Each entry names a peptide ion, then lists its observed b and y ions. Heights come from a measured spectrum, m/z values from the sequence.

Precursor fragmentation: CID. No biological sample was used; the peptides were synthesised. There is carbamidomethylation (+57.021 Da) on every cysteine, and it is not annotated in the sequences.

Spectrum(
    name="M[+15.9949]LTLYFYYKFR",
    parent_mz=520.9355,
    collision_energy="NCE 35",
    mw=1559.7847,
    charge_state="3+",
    peak_list=[(161.597,1,"y2²⁺"),(175.119,1,"y1"),(261.127,13,"b2"),(307.176,2,"y4²⁺"),(322.187,2,"y2"),(362.174,2,"b3"),(388.708,4,"y5²⁺"),(450.282,2,"y3"),(462.242,8,"y6²⁺"),(475.258,4,"b4"),(543.774,21,"y7²⁺"),(600.316,14,"y8²⁺"),(613.346,3,"y4"),(620.310,1,"b9²⁺"),(638.322,2,"b5"),(650.840,100,"y9²⁺"),(707.382,12,"y10²⁺"),(776.409,2,"y5"),(785.390,1,"b6"),(923.477,1,"y6"),(948.454,1,"b7"),(1086.541,1,"y7"),(1111.517,1,"b8"),(1199.625,1,"y8"),(1239.612,1,"b9")]
)

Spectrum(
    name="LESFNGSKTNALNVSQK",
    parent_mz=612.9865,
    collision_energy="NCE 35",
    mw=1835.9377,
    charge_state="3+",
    peak_list=[(181.605,1,"y3²⁺"),(231.140,1,"y4²⁺"),(243.134,11,"b2"),(275.171,1,"y2"),(288.161,1,"y5²⁺"),(330.166,2,"b3"),(344.703,1,"y6²⁺"),(362.203,3,"y3"),(380.222,1,"y7²⁺"),(432.217,1,"b8²⁺"),(437.243,1,"y8²⁺"),(461.272,2,"y4"),(477.234,1,"b4"),(482.740,1,"b9²⁺"),(487.767,1,"y9²⁺"),(539.762,2,"b10²⁺"),(551.814,2,"y10²⁺"),(575.280,13,"b11²⁺"),(575.315,13,"y5"),(591.277,3,"b5"),(595.330,7,"y11²⁺"),(623.841,5,"y12²⁺"),(631.822,1,"b12²⁺"),(648.299,1,"b6"),(680.863,14,"y13²⁺"),(688.399,7,"y6"),(735.331,1,"b7"),(738.378,2,"b14²⁺"),(754.397,10,"y14²⁺"),(759.436,4,"y7"),(781.894,1,"b15²⁺"),(797.913,100,"y15²⁺"),(845.923,2,"b16²⁺"),(862.434,6,"y16²⁺"),(863.426,4,"b8"),(873.479,1,"y8"),(964.473,1,"b9"),(974.527,1,"y9"),(1078.516,1,"b10"),(1102.621,1,"y10"),(1149.553,1,"b11"),(1246.675,1,"y12")]
)

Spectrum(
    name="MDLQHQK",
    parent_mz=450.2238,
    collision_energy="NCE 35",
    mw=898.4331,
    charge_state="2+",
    peak_list=[(147.113,14,"y1"),(247.075,49,"b2"),(275.171,37,"y2"),(313.142,4,"b5²⁺"),(327.190,100,"y5²⁺"),(360.159,22,"b3"),(377.171,11,"b6²⁺"),(384.704,57,"y6²⁺"),(412.230,53,"y3"),(488.217,12,"b4"),(540.289,40,"y4"),(625.276,93,"b5"),(653.373,80,"y5"),(753.335,43,"b6"),(768.400,52,"y6")]
)

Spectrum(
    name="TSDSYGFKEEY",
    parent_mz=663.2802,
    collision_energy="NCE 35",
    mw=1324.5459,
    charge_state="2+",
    peak_list=[(189.087,2,"b2"),(304.114,7,"b3"),(311.124,3,"y2"),(358.169,1,"y5²⁺"),(391.146,11,"b4"),(440.166,4,"y3"),(443.701,1,"b8²⁺"),(468.211,1,"y7²⁺"),(508.222,11,"b9²⁺"),(511.727,1,"y8²⁺"),(554.209,33,"b5"),(568.261,55,"y4"),(569.240,12,"y9²⁺"),(572.743,83,"b10²⁺"),(611.231,5,"b6"),(612.756,6,"y10²⁺"),(715.330,21,"y5"),(758.299,24,"b7"),(772.351,100,"y6"),(886.394,10,"b8"),(935.415,30,"y7"),(1015.437,30,"b9"),(1022.447,19,"y8"),(1137.474,29,"y9"),(1144.479,82,"b10"),(1224.505,2,"y10")]
)

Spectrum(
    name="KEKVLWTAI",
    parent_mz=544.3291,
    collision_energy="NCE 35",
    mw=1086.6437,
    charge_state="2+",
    peak_list=[(203.139,16,"y2"),(243.158,2,"b4²⁺"),(258.145,5,"b2"),(304.187,12,"y3"),(386.240,10,"b3"),(392.739,8,"b6²⁺"),(443.263,22,"b7²⁺"),(478.782,100,"b8²⁺"),(480.282,3,"y8²⁺"),(485.308,18,"b4"),(490.266,26,"y4"),(598.392,39,"b5"),(603.350,6,"y5"),(702.419,2,"y6"),(784.472,54,"b6"),(830.513,15,"y7"),(885.519,35,"b7"),(956.556,11,"b8"),(959.556,30,"y8")]
)

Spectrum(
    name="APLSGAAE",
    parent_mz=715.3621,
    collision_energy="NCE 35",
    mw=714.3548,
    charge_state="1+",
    peak_list=[(219.098,3,"y2"),(282.181,5,"b3"),(290.135,1,"y3"),(347.156,1,"y4"),(369.213,10,"b4"),(426.235,29,"b5"),(434.188,21,"y5"),(497.272,79,"b6"),(547.272,8,"y6"),(568.309,100,"b7"),(644.325,12,"y7")]
)

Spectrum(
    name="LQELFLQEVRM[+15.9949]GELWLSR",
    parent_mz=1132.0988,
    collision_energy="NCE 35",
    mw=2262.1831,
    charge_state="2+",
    peak_list=[(371.193,1,"b3"),(375.235,1,"y3"),(484.277,1,"b4"),(561.314,1,"y4"),(582.303,1,"y9²⁺"),(631.345,1,"b5"),(631.837,1,"y10²⁺"),(674.398,2,"y5"),(696.359,1,"y11²⁺"),(702.371,1,"b11²⁺"),(730.882,1,"b12²⁺"),(744.429,1,"b6"),(760.388,1,"y12²⁺"),(795.403,1,"b13²⁺"),(803.441,1,"y6"),(816.930,1,"y13²⁺"),(851.945,1,"b14²⁺"),(860.462,1,"y7"),(872.488,1,"b7"),(944.985,1,"b15²⁺"),(947.006,1,"y15²⁺"),(1001.527,1,"b16²⁺"),(1001.530,1,"b8"),(1007.498,1,"y8"),(1045.043,1,"b17²⁺"),(1075.557,1,"y17²⁺"),(1100.599,100,"b9"),(1163.599,1,"y9"),(1256.700,1,"b10"),(1262.667,1,"y10"),(1391.710,1,"y11"),(1403.735,1,"b11"),(1460.757,1,"b12"),(1519.769,1,"y12"),(1589.799,1,"b13"),(1632.853,1,"y13"),(1702.883,1,"b14"),(1779.921,1,"y14"),(1888.963,1,"b15")]
)

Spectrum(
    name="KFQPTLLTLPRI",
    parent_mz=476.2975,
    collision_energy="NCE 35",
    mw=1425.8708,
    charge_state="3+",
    peak_list=[(193.132,1,"y3²⁺"),(249.674,2,"y4²⁺"),(251.145,1,"b4²⁺"),(276.171,3,"b2"),(288.203,2,"y2"),(300.197,9,"y5²⁺"),(301.668,3,"b5²⁺"),(356.739,15,"y6²⁺"),(358.211,4,"b6²⁺"),(385.256,100,"y3"),(404.229,14,"b3"),(413.281,2,"y7²⁺"),(414.753,24,"b7²⁺"),(463.805,1,"y8²⁺"),(465.276,32,"b8²⁺"),(498.340,29,"y4"),(501.282,1,"b4"),(521.818,63,"b9²⁺"),(570.345,1,"b10²⁺"),(599.388,49,"y5"),(602.330,6,"b5"),(648.395,2,"b11²⁺"),(649.895,1,"y11²⁺"),(712.472,5,"y6"),(715.414,29,"b6"),(825.556,1,"y7"),(828.498,8,"b7"),(926.603,1,"y8"),(929.545,5,"b8"),(1023.656,1,"y9"),(1042.630,1,"b9"),(1298.783,1,"y11")]
)

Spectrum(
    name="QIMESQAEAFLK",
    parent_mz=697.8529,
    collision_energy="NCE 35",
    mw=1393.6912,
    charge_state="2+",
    peak_list=[(242.150,14,"b2"),(260.197,15,"y2"),(373.190,7,"b3"),(407.265,27,"y3"),(447.240,1,"y8²⁺"),(478.302,41,"y4"),(502.233,8,"b4"),(511.761,6,"y9²⁺"),(577.282,56,"y10²⁺"),(589.265,8,"b5"),(607.345,37,"y5"),(633.824,11,"y11²⁺"),(678.382,57,"y6"),(717.324,3,"b6"),(788.361,5,"b7"),(806.441,28,"y7"),(893.473,100,"y8"),(917.403,6,"b8"),(988.440,6,"b9"),(1022.515,41,"y9"),(1135.509,6,"b10"),(1153.556,62,"y10"),(1248.593,8,"b11"),(1266.640,2,"y11")]
)

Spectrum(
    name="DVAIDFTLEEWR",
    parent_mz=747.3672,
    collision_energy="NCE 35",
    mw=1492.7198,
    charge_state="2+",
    peak_list=[(215.103,7,"b2"),(286.140,42,"b3"),(361.198,27,"y2"),(399.224,17,"b4"),(417.211,20,"y6²⁺"),(490.241,39,"y3"),(490.745,20,"y7²⁺"),(514.251,26,"b5"),(548.259,29,"y8²⁺"),(619.283,82,"y4"),(640.320,60,"y10²⁺"),(661.319,71,"b6"),(732.367,97,"y5"),(762.367,30,"b7"),(833.415,69,"y6"),(875.451,44,"b8"),(980.484,55,"y7"),(1004.494,28,"b9"),(1095.510,100,"y8"),(1133.536,38,"b10"),(1208.595,43,"y9"),(1279.632,9,"y10"),(1319.615,39,"b11"),(1378.700,2,"y11")]
)

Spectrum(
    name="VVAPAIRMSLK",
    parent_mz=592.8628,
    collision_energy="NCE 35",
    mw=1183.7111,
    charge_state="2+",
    peak_list=[(199.144,9,"b2"),(260.197,2,"y2"),(270.181,5,"b3"),(317.689,1,"y5²⁺"),(347.229,1,"y3"),(354.232,1,"b7²⁺"),(367.234,1,"b4"),(374.231,8,"y6²⁺"),(409.749,1,"y7²⁺"),(438.271,2,"b5"),(458.276,75,"y8²⁺"),(463.268,2,"b9²⁺"),(478.269,2,"y4"),(493.794,100,"y9²⁺"),(519.810,2,"b10²⁺"),(543.329,7,"y10²⁺"),(551.355,4,"b6"),(634.370,4,"y5"),(707.456,2,"b7"),(747.455,4,"y6"),(818.492,3,"y7"),(838.497,1,"b8"),(915.544,37,"y8"),(925.529,9,"b9"),(986.582,23,"y9"),(1038.613,11,"b10"),(1085.650,1,"y10")]
)